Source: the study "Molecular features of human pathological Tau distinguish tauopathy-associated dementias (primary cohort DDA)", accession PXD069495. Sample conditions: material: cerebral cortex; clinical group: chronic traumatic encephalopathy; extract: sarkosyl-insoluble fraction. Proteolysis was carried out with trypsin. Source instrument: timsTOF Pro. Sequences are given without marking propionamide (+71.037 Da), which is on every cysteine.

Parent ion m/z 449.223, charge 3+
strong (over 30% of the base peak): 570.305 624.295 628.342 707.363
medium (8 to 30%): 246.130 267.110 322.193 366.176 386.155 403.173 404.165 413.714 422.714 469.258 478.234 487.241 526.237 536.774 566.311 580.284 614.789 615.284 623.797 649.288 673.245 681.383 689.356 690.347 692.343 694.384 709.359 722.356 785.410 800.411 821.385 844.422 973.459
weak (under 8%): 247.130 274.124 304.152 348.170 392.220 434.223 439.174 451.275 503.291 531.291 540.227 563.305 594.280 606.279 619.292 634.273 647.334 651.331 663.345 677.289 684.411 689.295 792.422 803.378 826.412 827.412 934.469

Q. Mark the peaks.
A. a2+ = 246.130, int(EH) = 267.110, b2+ = 274.124, y2+ = 322.193, int(VEH-H2O) = 348.170, int(VEH) = 366.176, y6-H2O++ = 413.714, y6++ = 422.714, y3+ = 469.258, y7-H2O++ = 478.234, y7++ = 487.241, y8++ = 536.774, int(CVEH) = 540.227, y4+ = 570.305, y9-H2O++ = 614.789, y9-NH3++ = 615.284, y9++ = 623.797, y5-H2O+ = 689.356, y5-NH3+ = 690.347, y5+ = 707.363, y6-H2O+ = 826.412, y6+ = 844.422, y7+ = 973.459

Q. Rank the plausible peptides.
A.
1. VCVEHHTFFR, probability 0.99

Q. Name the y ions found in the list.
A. y2, y3, y4, y5, y6, y7, y8 and y9.

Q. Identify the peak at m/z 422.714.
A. m/z 422.714: y6++, the last 6 residues (HHTFFR), charge 2+.